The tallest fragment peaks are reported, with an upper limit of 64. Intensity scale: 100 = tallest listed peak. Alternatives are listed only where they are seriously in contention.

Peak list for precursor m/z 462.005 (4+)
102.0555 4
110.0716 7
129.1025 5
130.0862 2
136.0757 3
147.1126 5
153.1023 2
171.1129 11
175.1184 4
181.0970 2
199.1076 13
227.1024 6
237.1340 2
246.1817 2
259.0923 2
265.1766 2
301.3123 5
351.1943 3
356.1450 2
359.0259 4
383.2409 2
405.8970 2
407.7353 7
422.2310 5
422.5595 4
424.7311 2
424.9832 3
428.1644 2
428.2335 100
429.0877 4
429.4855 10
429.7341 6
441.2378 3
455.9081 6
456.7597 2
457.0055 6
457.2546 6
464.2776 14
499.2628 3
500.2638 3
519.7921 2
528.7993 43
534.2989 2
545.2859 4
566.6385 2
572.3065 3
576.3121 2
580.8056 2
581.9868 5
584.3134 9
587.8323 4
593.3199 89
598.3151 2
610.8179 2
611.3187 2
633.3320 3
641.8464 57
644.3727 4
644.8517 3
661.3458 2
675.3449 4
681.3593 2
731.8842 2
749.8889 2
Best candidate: TSRVLQYRSEEIHVK
Reliability: 90%
Chemical formula: C80H133N25O25; Backbone bonds with an ion: 8 of 14; Measured neutral mass: 1843.991 Da
What each peak is:
imm. E 102.06
imm. H 110.07
y1-H2O 129.10
y1-NH3 130.09
imm. Y 136.08
y1 147.11
y2 246.18
y3 383.24
b7 2+ 424.73
y9 2+ 580.81
y14 3+ 581.99
b10 2+ 610.82
b10 2+ M+1 611.32
b11 2+ 675.34
b12 2+ 731.88

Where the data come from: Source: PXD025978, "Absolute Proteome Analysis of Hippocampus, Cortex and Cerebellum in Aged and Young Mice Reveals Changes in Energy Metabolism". The analysed material came from Mus musculus. Brain regions lysed in SDS; MED FASP digestion with LysC then trypsin without cysteine alkylation; LC-MS/MS on Q Exactive HF; MaxQuant analysis with total protein approach quantification. Recorded for this sample: strain: C57BL/10J; extract: SDS lysate, MED FASP LysC and trypsin digest. Proteolysis: trypsin. The fragmentation method was HCD, and the measurements were made on Q Exactive HF.